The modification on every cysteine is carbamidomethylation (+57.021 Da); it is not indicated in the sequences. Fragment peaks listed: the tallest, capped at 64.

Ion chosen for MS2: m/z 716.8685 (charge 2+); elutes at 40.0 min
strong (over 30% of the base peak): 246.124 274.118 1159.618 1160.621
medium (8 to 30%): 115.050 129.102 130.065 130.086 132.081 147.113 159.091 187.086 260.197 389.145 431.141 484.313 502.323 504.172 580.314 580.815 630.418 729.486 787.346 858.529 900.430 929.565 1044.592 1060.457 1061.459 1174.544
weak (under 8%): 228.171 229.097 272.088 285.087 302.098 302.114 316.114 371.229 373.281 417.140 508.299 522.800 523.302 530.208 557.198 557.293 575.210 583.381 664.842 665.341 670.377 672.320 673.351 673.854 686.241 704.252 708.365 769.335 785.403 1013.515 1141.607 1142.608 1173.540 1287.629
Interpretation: SWDDAEVKEILK
Assignment confidence: 0.99
PTMs: none
Chemical formula: C64H101N15O22
Monoisotopic mass: 1431.7246 Da
Explained intensity: 79%
Bond coverage: 11 of 11
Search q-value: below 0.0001
Fragment annotation: y1-H2O at 129.102, y1-NH3 at 130.086, y1 at 147.113, imm. W at 159.091, internal-VK at 228.171, a2 at 246.124, y2 at 260.197, b2 at 274.118, internal-DDA at 302.098, internal-WD at 302.114, internal-DAE at 316.114, internal-KEI at 371.229, y3 at 373.281, b3 at 389.145, internal-WDD at 417.140, internal-DDAE at 431.141, y4-H2O at 484.313, y4 at 502.323, b4 at 504.172, y9^2 at 522.800, y9^2 13C at 523.302, b5-H2O at 557.198, b5 at 575.210, y10^2 at 580.314, y10^2 13C at 580.815, y5 at 630.418, y11-NH3^2 at 664.842, y11-NH3^2 13C at 665.341, y11^2 at 673.351, b6-H2O at 686.241, b6 at 704.252, y6 at 729.486, y7 at 858.529, y8 at 929.565, y9 at 1044.592, b9 at 1060.457, b9 13C at 1061.459, y10-H2O at 1141.607, y10-H2O 13C at 1142.608, y10 at 1159.618, y10 13C at 1160.621, b10 at 1173.540, b10 13C at 1174.544

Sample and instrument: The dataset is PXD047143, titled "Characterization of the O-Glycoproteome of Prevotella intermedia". Taxon: Prevotella intermedia ATCC 25611 = DSM 20706. Sample conditions: strain: ATCC 25611. The proteins were cleaved with trypsin. Measured on Orbitrap Fusion Lumos.